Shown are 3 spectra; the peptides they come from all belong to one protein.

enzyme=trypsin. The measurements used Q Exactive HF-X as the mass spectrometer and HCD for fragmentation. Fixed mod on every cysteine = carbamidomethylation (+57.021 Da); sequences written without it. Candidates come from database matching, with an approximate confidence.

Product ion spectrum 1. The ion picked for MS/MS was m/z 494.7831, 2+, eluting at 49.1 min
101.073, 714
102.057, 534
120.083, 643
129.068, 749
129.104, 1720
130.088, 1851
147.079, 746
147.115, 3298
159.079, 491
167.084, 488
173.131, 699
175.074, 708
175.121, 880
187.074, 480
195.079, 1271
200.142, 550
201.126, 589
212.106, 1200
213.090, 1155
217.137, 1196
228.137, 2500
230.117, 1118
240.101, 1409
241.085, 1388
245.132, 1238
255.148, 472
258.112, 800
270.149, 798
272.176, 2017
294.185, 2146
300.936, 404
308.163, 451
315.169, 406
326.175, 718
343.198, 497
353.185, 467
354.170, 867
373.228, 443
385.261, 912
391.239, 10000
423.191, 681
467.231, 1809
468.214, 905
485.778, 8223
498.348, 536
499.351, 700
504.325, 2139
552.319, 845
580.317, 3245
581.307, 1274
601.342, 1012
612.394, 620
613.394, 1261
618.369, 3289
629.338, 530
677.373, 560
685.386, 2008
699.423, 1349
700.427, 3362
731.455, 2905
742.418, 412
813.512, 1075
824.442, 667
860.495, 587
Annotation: 147.115 (y1 +K), 294.185 (y2 +F), 391.239 (y3 +P), 504.325 (y4 +L), 618.369 (y5 +N), 731.455 (y6 +I), 860.495 (y7 +E), 258.112 (b2 +QE), 129.104 (y1-H2O), 130.088 (y1-NH3), 373.228 (y3-H2O), 601.342 (y5-NH3), 240.101 (b2-H2O), 241.085 (b2-NH3), 353.185 (b3-H2O), 354.170 (b3-NH3), 467.231 (b4-H2O), 468.214 (b4-NH3), 580.317 (b5-H2O), 677.373 (b6-H2O), 824.442 (b7-H2O), 101.073 (a1), 230.117 (a2), 485.778 (precursor-H2O++), 200.142 (int(IN-CO)), 217.137 (int(PF-CO)), 228.137 (int(IN)), 245.132 (int(PF)), 102.057 (imm. E), 120.083 (imm. F)
Ranked matches:
1. QEINLPFK [99%]
Probably mixed in: SSLSNLIPR (2+, m/z 493.79): 175.074 (b2), 175.121 (y1), 272.176 (y2), 385.261 (y3), 498.348 (y4), 612.394 (y5), 699.423 (y6)

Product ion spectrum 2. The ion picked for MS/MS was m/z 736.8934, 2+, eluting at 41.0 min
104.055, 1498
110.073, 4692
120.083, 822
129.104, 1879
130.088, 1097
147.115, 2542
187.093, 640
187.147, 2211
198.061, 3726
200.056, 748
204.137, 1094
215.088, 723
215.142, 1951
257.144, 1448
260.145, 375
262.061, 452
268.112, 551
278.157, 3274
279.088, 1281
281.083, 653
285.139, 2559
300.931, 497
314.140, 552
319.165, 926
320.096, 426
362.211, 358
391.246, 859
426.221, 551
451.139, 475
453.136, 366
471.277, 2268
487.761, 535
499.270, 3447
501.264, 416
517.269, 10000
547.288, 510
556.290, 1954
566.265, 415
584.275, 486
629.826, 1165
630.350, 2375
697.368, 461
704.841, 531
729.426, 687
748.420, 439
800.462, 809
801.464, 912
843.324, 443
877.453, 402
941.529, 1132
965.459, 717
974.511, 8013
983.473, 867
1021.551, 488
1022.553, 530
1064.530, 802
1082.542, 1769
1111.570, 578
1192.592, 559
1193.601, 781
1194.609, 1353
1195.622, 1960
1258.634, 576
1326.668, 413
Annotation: 147.115 (y1 +K), 278.157 (y2 +M), 391.246 (y3 +I), 748.420 (y7), 877.453 (y8 +E), 974.511 (y9 +P), 487.761 (y9++), 1111.570 (y10 +H), 556.290 (y10++), 1258.634 (y11 +F), 629.826 (y11++), 215.142 (b2 +TI), 362.211 (b3 +F), 499.270 (b4 +H), 983.473 (b9), 1082.542 (b10 +V), 1195.622 (b11 +I), 1326.668 (b12 +M), 129.104 (y1-H2O), 130.088 (y1-NH3), 260.145 (y2-H2O), 547.288 (y10-H2O++), 965.459 (b9-H2O), 1064.530 (b10-H2O), 187.147 (a2), 471.277 (a4), 257.144 (int(FH-CO)), 285.139 (int(FH)), 584.275 (int(PENGSV)), 104.055 (imm. M), 110.073 (imm. H), 120.083 (imm. F)
Ranked matches:
1. TIFHPENGSVIMK [99%]
Probably mixed in: M[Oxidation]MGDGYAVIPTDGK (2+, m/z 735.85): 204.137 (y2), 279.088 (b2), 319.165 (y3), 451.139 (b4), 517.269 (y5), 729.426 (y7), 800.462 (y8)

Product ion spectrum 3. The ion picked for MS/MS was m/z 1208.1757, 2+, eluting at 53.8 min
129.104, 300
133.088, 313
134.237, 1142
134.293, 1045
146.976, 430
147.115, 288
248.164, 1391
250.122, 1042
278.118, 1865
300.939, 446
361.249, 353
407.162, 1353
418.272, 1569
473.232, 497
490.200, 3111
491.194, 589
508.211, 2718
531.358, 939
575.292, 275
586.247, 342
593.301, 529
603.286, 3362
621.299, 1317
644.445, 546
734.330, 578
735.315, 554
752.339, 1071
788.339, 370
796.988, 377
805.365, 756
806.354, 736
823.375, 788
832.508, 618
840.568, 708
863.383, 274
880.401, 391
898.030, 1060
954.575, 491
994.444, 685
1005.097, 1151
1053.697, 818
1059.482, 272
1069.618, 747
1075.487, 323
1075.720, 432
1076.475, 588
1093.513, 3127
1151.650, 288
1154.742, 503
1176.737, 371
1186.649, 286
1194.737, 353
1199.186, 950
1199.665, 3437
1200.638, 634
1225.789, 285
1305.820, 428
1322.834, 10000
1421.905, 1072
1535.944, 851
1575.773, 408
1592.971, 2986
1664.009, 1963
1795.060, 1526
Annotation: 147.115 (y1 +K), 248.164 (y2 +T), 361.249 (y3 +I), 418.272 (y4 +G), 531.358 (y5 +L), 644.445 (y6 +L), 840.568 (y8 +PV), 1053.697 (y10 +GR), 1154.742 (y11 +T), 1225.789 (y12 +A), 1322.834 (y13 +P), 1421.905 (y14 +V), 1535.944 (y15 +N), 1592.971 (y16 +G), 796.988 (y16++), 1664.009 (y17 +A), 832.508 (y17++), 1795.060 (y18 +M), 898.030 (y18++), 954.575 (y19++ +I), 1005.097 (y20++ +T), 1069.618 (y21++ +E), 278.118 (b2 +NY), 407.162 (b3 +E), 508.211 (b4 +T), 621.299 (b5 +I), 752.339 (b6 +M), 823.375 (b7 +A), 880.401 (b8 +G), 994.444 (b9 +N), 1093.513 (b10 +V), 1575.773 (b15), 129.104 (y1-H2O), 490.200 (b4-H2O), 603.286 (b5-H2O), 734.330 (b6-H2O), 735.315 (b6-NH3), 805.365 (b7-H2O), 806.354 (b7-NH3), 250.122 (a2), 593.301 (a5), 1199.665 (precursor-NH3++)
Ranked matches:
1. NYETIMAGNVPATGRPVLLGITK [99%]

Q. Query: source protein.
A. DNA-directed RNA polymerase subunit beta' (rpoC, A0A2R7ZTM7, Carnobacterium divergens).

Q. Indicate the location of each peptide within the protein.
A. QEINLPFK (609-616), TIFHPENGSVIMK (851-863), NYETIMAGNVPATGRPVLLGITK (1104-1126).

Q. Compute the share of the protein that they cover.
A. 4%, that is 44 of 1209 residues.